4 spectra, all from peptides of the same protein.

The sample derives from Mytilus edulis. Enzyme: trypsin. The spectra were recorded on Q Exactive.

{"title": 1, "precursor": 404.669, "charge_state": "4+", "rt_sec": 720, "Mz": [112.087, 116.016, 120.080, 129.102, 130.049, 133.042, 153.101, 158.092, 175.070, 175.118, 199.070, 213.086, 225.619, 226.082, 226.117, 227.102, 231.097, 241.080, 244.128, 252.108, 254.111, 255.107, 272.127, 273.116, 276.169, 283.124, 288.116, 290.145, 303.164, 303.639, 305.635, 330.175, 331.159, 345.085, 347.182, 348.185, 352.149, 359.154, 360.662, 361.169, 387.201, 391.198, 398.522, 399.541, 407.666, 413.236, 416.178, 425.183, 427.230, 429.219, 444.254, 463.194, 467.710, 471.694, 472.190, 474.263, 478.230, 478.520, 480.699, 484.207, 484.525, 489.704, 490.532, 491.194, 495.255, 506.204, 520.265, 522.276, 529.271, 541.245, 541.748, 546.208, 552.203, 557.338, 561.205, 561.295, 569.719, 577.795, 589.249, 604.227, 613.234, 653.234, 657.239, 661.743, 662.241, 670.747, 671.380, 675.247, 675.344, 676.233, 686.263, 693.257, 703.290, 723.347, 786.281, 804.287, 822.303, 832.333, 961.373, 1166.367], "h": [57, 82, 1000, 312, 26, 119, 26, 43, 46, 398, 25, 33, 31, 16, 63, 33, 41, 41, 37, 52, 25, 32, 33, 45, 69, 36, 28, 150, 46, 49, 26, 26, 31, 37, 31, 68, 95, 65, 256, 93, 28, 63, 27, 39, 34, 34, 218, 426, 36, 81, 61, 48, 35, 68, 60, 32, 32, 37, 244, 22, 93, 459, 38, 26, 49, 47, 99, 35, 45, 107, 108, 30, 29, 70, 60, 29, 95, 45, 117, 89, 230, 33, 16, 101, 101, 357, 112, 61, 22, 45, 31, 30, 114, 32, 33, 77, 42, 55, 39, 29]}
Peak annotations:
m/z 175.118: y1
m/z 290.145: y2
m/z 303.639: y4++
m/z 360.662: y5++
m/z 425.183: y6++
m/z 489.704: y7++
m/z 569.719: y8++
m/z 613.234: y9++
m/z 670.747: y10++
m/z 276.169: b2
m/z 391.198: b3
m/z 478.230: b4
m/z 158.092: y1-NH3
m/z 273.116: y2-NH3
m/z 429.219: y3-NH3
m/z 589.249: y4-NH3
m/z 703.290: y5-NH3
m/z 352.149: y5-NH3++
m/z 832.333: y6-NH3
m/z 416.178: y6-H2O++
m/z 961.373: y7-NH3
m/z 480.699: y7-H2O++
m/z 561.205: y8-NH3++
m/z 604.227: y9-H2O++
m/z 661.743: y10-H2O++
m/z 662.241: y10-NH3++
m/z 244.128: internal-KD
m/z 331.159: internal-KDS
m/z 546.208: internal-NC[Carbamidomethyl]RD
m/z 112.087: Imm-R-NH3
m/z 120.080: Imm-F
m/z 133.042: Imm-C(cam)
Rank 1: FKDSC[Carbamidomethyl]EENC[Carbamidomethyl]RDR
Confidence: 0.99
Competing matches: n/a

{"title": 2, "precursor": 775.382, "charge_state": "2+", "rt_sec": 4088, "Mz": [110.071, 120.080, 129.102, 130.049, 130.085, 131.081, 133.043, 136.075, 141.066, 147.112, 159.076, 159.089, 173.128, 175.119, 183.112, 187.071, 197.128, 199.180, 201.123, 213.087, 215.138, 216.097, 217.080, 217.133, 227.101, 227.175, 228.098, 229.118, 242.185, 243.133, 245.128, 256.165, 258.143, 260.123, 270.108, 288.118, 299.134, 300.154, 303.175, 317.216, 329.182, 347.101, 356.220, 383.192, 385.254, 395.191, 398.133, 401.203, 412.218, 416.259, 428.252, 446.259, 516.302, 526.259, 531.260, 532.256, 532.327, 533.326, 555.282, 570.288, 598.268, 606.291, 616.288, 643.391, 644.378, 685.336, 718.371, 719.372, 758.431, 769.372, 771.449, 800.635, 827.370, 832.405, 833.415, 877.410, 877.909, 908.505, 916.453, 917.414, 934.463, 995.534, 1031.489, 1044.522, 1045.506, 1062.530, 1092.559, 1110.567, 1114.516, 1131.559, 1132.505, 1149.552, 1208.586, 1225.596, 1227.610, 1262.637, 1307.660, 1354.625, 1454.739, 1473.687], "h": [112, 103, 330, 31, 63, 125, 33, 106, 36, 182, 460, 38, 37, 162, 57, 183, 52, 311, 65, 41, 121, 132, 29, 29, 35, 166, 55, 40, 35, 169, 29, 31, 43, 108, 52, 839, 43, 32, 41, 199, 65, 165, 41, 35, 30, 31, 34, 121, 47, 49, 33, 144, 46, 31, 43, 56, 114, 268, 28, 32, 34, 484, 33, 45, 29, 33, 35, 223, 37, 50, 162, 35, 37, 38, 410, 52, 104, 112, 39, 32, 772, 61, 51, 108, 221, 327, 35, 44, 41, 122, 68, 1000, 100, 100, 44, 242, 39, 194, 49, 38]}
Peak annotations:
m/z 147.112: y1
m/z 317.216: y3
m/z 446.259: y4
m/z 606.291: y5
m/z 719.372: y6
m/z 833.415: y7
m/z 934.463: y8
m/z 1062.530: y9
m/z 1149.552: y10
m/z 1262.637: y11
m/z 159.076: b2
m/z 288.118: b3
m/z 401.203: b4
m/z 616.288: b6
m/z 129.102: y1-H2O
m/z 130.085: y1-NH3
m/z 242.185: y2-H2O
m/z 428.252: y4-H2O
m/z 916.453: y8-H2O
m/z 141.066: b2-H2O
m/z 270.108: b3-H2O
m/z 383.192: b4-H2O
m/z 131.081: a2
m/z 260.123: a3
m/z 173.128: internal-LS-CO
m/z 183.112: internal-LS-H2O
m/z 187.071: internal-GE
m/z 201.123: internal-LS
m/z 215.138: internal-EL-CO
m/z 216.097: internal-SQ
m/z 243.133: internal-EL
m/z 300.154: internal-GEL
m/z 329.182: internal-LSQ
m/z 347.101: internal-C[Carbamidomethyl]EG
m/z 133.043: Imm-C(cam)
Rank 1: TGELSQTNIC[Carbamidomethyl]EGLK
Confidence: 0.99
Competing matches: n/a

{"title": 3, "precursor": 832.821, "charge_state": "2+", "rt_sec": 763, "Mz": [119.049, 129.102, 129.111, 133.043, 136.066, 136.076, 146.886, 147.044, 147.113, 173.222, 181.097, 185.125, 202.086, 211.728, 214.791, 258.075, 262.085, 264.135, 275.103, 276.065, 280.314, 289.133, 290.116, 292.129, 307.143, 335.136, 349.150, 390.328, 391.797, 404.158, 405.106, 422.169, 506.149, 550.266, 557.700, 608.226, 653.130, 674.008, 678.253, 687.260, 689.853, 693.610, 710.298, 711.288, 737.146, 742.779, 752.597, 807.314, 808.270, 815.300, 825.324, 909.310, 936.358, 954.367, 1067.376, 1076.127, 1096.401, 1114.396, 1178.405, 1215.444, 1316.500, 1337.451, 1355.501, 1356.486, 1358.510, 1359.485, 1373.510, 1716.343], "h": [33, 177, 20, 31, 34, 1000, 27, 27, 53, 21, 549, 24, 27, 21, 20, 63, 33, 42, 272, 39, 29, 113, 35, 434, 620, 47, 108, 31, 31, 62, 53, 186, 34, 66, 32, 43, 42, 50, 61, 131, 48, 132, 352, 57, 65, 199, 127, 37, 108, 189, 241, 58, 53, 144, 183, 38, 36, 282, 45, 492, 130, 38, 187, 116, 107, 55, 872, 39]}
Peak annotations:
m/z 147.113: y1
m/z 307.143: y2
m/z 422.169: y3
m/z 550.266: y4
m/z 710.298: y5
m/z 825.324: y6
m/z 954.367: y7
m/z 1114.396: y8
m/z 557.700: y8++
m/z 1215.444: y9
m/z 608.226: y9++
m/z 1316.500: y10
m/z 1373.510: y11
m/z 687.260: y11++
m/z 292.129: b2
m/z 349.150: b3
m/z 1358.510: b11
m/z 129.102: y1-H2O
m/z 289.133: y2-H2O
m/z 290.116: y2-NH3
m/z 404.158: y3-H2O
m/z 807.314: y6-H2O
m/z 936.358: y7-H2O
m/z 1355.501: y11-H2O
m/z 1356.486: y11-NH3
m/z 678.253: y11-H2O++
m/z 742.779: y12-NH3++
m/z 275.103: b2-NH3
m/z 264.135: a2
m/z 262.085: internal-TC[Carbamidomethyl]
m/z 276.065: internal-DC[Carbamidomethyl]
m/z 405.106: internal-C[Carbamidomethyl]ED
m/z 133.043: Imm-C(cam)
m/z 136.076: Imm-Y
Rank 1: YQGTTC[Carbamidomethyl]EDC[Carbamidomethyl]KDC[Carbamidomethyl]K
Confidence: 0.99
Competing matches: n/a

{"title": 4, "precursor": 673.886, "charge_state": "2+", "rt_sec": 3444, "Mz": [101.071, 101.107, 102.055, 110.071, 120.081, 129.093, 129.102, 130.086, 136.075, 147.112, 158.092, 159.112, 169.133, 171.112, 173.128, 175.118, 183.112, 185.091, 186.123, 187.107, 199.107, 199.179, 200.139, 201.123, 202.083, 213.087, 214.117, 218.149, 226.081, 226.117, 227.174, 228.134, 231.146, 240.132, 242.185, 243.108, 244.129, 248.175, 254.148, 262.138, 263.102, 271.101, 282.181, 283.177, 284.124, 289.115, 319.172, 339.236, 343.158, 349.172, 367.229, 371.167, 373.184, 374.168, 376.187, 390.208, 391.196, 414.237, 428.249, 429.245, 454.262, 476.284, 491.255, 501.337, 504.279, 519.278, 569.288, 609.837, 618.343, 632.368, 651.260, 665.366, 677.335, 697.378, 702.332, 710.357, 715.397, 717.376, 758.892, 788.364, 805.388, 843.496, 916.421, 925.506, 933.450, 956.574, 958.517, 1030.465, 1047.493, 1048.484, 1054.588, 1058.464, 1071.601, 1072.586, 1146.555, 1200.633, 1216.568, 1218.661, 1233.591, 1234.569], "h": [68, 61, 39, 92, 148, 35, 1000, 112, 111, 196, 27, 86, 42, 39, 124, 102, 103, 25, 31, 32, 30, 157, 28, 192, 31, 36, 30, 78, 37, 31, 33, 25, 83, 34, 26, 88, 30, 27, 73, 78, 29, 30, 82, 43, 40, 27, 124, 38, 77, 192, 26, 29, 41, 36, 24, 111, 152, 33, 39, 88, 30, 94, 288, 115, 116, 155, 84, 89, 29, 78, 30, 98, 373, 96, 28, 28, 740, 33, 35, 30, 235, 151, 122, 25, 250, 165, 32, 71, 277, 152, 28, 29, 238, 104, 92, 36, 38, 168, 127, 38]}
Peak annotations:
m/z 147.112: y1
m/z 262.138: y2
m/z 349.172: y3
m/z 519.278: y5
m/z 618.343: y6
m/z 715.397: y7
m/z 843.496: y8
m/z 956.574: y9
m/z 1071.601: y10
m/z 1218.661: y11
m/z 609.837: y11++
m/z 391.196: b3
m/z 504.279: b4
m/z 632.368: b5
m/z 129.102: y1-H2O
m/z 130.086: y1-NH3
m/z 244.129: y2-H2O
m/z 697.378: y7-H2O
m/z 373.184: b3-H2O
m/z 374.168: b3-NH3
m/z 101.107: a1
m/z 248.175: a2
m/z 476.284: a4
m/z 665.366: precursor-NH3++
m/z 254.148: internal-PVG
m/z 339.236: internal-IKP
m/z 367.229: internal-PVGL
m/z 376.187: internal-FDI
m/z 454.262: internal-DIKP
m/z 569.288: internal-PVGLSD
m/z 120.081: Imm-F
Rank 1: KFDIKPVGLSDK
Confidence: 0.99
Competing matches: n/a

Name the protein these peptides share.
Integrin beta (MEDL_31257, A0A8S3S6M3).

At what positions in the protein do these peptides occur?
TGELSQTNICEGLK (139-152), KFDIKPVGLSDK (178-189), YQGTTCEDCKDCK (371-383), FKDSCEENCRDR (403-414).

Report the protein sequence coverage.
Of the 536 residues in the protein, the peptides cover 51, or 10%.